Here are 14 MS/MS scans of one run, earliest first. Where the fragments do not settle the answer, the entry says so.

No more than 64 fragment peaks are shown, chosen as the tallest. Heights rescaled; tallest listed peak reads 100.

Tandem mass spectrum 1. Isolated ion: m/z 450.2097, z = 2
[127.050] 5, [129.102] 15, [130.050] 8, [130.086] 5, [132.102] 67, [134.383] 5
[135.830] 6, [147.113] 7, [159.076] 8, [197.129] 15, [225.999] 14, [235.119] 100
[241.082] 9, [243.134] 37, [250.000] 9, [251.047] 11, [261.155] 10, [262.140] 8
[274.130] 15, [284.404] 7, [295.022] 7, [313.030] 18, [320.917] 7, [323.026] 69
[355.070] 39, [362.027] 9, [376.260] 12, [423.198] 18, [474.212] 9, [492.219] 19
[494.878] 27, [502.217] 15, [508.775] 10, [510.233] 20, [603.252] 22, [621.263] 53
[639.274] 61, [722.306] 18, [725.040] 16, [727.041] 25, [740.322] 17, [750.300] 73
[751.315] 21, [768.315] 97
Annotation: 132.102 [y1], 235.119 [b2], 423.198 [b4], 510.233 [b5], 639.274 [b6], 768.315 [b7], 243.134 [y2-H2O], 492.219 [b5-H2O], 621.263 [b6-H2O], 750.300 [b7-H2O], 740.322 [a7], 502.217 [int(PTSSE)]
Best hit: HPTSSEEL
Confidence in the match: fairly confident

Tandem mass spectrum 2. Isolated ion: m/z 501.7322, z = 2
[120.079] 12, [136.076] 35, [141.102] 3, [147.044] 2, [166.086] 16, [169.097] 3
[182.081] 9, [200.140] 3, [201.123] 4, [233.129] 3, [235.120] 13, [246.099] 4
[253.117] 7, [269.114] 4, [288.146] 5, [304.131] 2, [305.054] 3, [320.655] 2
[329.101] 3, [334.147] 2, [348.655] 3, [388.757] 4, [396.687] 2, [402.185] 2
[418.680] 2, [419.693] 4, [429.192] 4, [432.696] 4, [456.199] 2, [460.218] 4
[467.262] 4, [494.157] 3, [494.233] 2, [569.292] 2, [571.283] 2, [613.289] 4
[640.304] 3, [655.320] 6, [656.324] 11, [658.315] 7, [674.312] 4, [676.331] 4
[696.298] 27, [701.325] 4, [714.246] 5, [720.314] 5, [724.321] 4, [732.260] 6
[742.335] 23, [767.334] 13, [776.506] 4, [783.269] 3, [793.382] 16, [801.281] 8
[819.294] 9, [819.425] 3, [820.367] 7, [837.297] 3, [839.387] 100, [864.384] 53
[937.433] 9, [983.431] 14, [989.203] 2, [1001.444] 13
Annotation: 182.081 [y1], 269.114 [y2], 613.289 [y5], 742.335 [y6], 839.387 [y7], 724.321 [y6-H2O], 402.185 [b7-H2O(2+)], 233.129 [a2], 571.283 [int(PERST)], 658.315 [int(PERSTS)], 136.076 [Y immonium]
Best hit: YPERSTSY
Confidence in the match: fairly confident

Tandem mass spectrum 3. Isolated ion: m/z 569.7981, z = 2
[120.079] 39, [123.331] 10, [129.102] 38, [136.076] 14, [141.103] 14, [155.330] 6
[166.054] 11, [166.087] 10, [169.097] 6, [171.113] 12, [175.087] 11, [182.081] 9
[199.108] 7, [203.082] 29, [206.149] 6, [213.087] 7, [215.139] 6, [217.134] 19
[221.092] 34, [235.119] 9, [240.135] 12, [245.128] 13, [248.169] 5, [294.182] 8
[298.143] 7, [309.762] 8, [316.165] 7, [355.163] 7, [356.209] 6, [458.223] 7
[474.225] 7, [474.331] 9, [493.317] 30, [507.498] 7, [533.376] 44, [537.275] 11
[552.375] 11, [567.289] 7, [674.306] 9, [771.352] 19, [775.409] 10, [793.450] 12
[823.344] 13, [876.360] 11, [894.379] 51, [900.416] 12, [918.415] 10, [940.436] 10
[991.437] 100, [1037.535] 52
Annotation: 166.087 [y1], 294.182 [y2], 793.450 [y6], 1037.535 [y8], 199.108 [b2], 171.113 [a2], 120.079 [F immonium]
Best hit: TPM(+15.99)LEKEKF
Confidence in the match: leaning

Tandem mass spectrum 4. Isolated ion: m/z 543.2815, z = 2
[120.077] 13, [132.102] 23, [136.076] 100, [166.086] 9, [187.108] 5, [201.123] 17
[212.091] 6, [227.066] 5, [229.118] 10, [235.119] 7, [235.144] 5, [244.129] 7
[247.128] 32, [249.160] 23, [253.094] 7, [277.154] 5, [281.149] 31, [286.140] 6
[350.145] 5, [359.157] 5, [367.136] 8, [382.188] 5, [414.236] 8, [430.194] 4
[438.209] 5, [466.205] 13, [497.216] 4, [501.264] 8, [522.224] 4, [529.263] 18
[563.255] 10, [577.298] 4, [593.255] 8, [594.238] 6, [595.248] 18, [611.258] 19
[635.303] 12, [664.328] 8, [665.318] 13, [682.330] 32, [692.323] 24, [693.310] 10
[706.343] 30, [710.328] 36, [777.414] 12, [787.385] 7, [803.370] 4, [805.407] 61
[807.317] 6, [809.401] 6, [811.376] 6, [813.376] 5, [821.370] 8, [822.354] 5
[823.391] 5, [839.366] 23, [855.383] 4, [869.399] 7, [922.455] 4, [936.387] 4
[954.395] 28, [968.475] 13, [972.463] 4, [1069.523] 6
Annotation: 281.149 [y2], 809.401 [y7], 972.463 [y8], 277.154 [b2], 635.303 [b5], 706.343 [b6], 805.407 [b7], 968.475 [b8], 787.385 [b7-H2O], 249.160 [a2], 777.414 [a7], 286.140 [int(DAV)], 359.157 [int(DKD)], 414.236 [int(KDAV)], 430.194 [int(DKDA)], 136.076 [Y immonium]
Best hit: LYDKDAVYV
Confidence in the match: fairly confident

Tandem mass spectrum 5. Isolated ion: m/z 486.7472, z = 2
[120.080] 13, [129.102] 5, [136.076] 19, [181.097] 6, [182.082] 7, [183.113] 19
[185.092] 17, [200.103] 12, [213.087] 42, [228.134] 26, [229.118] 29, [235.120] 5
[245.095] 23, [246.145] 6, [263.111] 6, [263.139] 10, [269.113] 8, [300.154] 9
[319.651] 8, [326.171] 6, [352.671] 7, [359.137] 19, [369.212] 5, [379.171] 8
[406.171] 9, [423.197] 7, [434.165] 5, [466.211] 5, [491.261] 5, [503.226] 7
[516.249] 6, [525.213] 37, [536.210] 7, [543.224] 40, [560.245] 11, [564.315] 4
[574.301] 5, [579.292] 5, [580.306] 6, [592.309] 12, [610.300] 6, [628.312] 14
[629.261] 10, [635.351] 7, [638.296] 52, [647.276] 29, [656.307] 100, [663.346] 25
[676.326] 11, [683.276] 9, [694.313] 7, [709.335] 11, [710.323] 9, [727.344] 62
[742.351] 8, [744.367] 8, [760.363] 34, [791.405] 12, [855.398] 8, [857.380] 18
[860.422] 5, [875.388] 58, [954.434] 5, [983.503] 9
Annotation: 246.145 [y2], 245.095 [b2], 359.137 [b3], 543.224 [b5], 656.307 [b6], 727.344 [b7], 855.398 [b8], 228.134 [y2-H2O], 229.118 [y2-NH3], 300.154 [y3-NH3], 181.097 [b2-CH4SO], 525.213 [b5-H2O], 592.309 [b6-CH4SO], 638.296 [b6-H2O], 663.346 [b7-CH4SO], 709.335 [b7-H2O], 710.323 [b7-NH3], 791.405 [b8-CH4SO], 628.312 [a6], 185.092 [int(PS)], 200.103 [int(AQ)], 369.212 [int(PSLA)], 580.306 [int(PNPSLA)]
Best hit: M(+15.99)PNPSLAQV
Confidence in the match: fairly confident
Other candidates: PM(+15.99)NPSLAQV [doubtful]

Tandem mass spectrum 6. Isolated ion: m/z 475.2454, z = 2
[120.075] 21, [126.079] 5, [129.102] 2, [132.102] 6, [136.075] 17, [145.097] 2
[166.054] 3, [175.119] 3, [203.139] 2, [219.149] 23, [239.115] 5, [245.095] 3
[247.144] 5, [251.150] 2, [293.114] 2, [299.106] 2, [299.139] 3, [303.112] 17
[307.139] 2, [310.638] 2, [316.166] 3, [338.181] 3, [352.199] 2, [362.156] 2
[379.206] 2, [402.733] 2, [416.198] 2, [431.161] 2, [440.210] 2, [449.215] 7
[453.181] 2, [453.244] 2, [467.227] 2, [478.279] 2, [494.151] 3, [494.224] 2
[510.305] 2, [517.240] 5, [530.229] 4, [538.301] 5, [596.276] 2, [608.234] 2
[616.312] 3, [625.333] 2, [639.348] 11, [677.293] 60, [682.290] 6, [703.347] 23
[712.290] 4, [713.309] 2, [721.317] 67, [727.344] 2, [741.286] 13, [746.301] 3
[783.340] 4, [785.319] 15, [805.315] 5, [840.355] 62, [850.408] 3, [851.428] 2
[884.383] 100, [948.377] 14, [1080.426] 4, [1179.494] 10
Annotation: 166.054 [y1], 303.112 [y2], 416.198 [y3], 517.240 [y4], 616.312 [y5], 703.347 [y6], 850.408 [y7], 247.144 [b2], 239.115 [y2-CH4SO], 352.199 [y3-CH4SO], 453.244 [y4-CH4SO], 639.348 [y6-CH4SO], 316.166 [b3-H2O], 219.149 [a2]
Best hit: VFSVTIHM(+15.99)
Confidence in the match: fairly confident

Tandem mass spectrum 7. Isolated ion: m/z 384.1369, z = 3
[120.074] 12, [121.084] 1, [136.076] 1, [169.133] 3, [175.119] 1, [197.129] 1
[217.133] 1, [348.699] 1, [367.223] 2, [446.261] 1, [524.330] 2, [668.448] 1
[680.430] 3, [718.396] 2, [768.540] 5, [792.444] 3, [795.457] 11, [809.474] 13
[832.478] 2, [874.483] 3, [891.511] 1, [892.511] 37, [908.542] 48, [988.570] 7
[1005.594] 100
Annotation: nothing assigned
Best hit: unidentified

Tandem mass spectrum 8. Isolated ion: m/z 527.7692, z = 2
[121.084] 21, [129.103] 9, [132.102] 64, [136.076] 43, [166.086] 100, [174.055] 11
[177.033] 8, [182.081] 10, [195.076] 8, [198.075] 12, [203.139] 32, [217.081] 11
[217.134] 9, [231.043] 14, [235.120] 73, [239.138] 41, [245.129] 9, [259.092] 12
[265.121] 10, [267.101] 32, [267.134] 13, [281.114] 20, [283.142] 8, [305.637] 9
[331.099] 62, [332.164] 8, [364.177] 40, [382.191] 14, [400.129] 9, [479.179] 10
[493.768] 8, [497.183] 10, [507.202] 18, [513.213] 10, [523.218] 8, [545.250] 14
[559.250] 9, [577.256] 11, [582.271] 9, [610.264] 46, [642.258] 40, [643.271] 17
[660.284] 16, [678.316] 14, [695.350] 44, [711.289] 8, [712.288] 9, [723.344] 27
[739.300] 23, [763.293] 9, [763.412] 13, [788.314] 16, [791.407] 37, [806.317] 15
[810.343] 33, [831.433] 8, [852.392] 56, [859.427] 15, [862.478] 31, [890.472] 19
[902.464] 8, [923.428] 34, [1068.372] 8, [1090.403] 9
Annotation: nothing assigned
Best hit: unidentified

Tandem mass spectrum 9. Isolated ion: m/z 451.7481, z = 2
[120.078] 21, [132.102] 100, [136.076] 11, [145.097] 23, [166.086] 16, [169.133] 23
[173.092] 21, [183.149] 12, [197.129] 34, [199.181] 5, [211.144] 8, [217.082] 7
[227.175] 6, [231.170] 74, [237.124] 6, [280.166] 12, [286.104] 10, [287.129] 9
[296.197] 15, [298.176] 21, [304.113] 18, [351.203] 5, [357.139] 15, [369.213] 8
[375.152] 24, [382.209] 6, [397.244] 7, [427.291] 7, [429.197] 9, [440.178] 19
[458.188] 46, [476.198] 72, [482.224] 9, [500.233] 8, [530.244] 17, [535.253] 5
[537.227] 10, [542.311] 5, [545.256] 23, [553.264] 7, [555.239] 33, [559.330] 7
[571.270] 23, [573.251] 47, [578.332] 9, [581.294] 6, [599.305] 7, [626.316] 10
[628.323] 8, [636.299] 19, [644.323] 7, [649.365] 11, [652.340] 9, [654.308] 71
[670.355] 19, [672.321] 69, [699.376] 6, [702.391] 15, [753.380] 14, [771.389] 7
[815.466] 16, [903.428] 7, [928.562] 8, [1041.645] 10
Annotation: 132.102 [y1], 231.170 [y2], 427.291 [y4], 173.092 [b2], 375.152 [b4], 476.198 [b5], 573.251 [b6], 672.321 [b7], 771.389 [b8], 357.139 [b4-H2O], 458.188 [b5-H2O], 555.239 [b6-H2O], 654.308 [b7-H2O], 753.380 [b8-H2O], 145.097 [a2], 545.256 [a6], 644.323 [a7], 169.133 [int(PV-CO)], 197.129 [int(PV)], 217.082 [int(DT)], 280.166 [int(TPV-H2O)], 286.104 [int(SDT-H2O)], 296.197 [int(PVV)], 298.176 [int(TPV)], 304.113 [int(SDT)], 397.244 [int(TPVV)]
Best hit: TASDTPVVL
Confidence in the match: fairly confident

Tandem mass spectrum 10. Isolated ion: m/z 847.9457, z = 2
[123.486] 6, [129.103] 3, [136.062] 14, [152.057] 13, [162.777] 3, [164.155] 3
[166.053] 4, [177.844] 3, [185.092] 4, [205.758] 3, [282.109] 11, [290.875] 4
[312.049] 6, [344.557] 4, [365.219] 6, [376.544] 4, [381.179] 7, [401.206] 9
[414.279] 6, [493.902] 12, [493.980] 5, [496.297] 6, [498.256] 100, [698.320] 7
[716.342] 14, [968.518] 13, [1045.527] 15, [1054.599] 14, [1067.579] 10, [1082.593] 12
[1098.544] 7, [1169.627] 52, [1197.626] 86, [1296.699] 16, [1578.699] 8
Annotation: 401.206 [y4], 498.256 [y5], 968.518 [y9], 1067.579 [y10], 1296.699 [y12], 1098.544 [b10], 1197.626 [b11], 282.109 [b3-H2O], 381.179 [b4-H2O], 185.092 [a2], 1169.627 [a11], 365.219 [int(PPGL)]
Best hit: DPSVTQVTRNVPPGLD
Confidence in the match: fairly confident

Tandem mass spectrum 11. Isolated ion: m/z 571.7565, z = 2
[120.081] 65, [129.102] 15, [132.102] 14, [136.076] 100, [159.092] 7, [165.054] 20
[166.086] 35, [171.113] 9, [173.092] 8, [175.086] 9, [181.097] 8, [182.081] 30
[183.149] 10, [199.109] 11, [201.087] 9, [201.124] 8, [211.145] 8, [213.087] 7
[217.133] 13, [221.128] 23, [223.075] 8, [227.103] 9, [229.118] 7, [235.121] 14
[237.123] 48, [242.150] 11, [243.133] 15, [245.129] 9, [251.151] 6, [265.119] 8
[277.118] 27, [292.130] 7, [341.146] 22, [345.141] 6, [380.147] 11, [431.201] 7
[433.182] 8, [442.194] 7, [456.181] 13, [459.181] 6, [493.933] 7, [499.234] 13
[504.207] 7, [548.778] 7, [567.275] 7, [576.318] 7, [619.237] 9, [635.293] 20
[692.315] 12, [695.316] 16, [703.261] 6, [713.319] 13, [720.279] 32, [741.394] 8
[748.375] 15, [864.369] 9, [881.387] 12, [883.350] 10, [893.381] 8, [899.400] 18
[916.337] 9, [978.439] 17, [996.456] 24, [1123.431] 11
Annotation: 132.102 [y1], 265.119 [b2], 380.147 [b3], 883.350 [b7], 242.150 [y2-H2O], 243.133 [y2-NH3], 703.261 [b6-NH3], 237.123 [a2], 341.146 [int(PEN)], 504.207 [int(PENY)], 136.076 [Y immonium]
Best hit: TYDPENYQL
Confidence in the match: fairly confident

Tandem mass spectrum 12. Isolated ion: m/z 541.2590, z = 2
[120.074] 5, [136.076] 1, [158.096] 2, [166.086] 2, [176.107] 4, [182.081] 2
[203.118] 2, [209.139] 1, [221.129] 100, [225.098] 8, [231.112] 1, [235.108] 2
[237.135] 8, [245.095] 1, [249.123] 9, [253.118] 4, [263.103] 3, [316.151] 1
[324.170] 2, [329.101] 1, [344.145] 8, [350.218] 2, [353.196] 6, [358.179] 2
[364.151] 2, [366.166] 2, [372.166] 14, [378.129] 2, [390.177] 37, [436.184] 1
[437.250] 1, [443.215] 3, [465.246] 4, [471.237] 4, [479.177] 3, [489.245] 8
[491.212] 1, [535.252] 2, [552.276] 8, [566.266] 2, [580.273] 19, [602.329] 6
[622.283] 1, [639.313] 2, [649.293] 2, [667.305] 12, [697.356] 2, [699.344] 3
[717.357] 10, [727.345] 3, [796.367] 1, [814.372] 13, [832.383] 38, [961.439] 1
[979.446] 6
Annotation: nothing assigned
Best hit: not identified
Several fragments fit a peptide of similar m/z: TFDDIVHSF, charge 2, m/z 540.76; its peaks: 166.086 [y1], 249.123 [b2], 253.118 [y2], 364.151 [b3], 390.177 [y3], 479.177 [b4], 489.245 [y4], 602.329 [y5], 717.357 [y6], 832.383 [y7], 979.446 [y8]

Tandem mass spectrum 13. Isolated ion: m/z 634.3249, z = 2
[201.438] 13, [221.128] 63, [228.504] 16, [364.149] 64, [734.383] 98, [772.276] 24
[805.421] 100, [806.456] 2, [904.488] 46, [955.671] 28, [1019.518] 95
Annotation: nothing assigned
Best hit: not identified

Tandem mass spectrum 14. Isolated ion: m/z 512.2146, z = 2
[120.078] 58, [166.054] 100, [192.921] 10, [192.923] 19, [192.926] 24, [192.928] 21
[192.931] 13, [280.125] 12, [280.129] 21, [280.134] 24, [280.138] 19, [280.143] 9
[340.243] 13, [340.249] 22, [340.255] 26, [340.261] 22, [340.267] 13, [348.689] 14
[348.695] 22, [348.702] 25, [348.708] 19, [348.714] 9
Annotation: nothing assigned
Best hit: not identified

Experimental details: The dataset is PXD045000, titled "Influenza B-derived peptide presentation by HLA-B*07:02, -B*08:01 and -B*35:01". Taxon: Homo sapiens. The sample: strain: C1R.B*35:01; material: B-lymphoblastoid cells; genotype: transfected with HLA-B*35:01; treatment: uninfected; extract: HLA class I peptides immunopurified with W6/32 antibody; fraction: pool 6. Keep in mind that nobody digested this sample with a protease before measuring it. The data come from Q Exactive.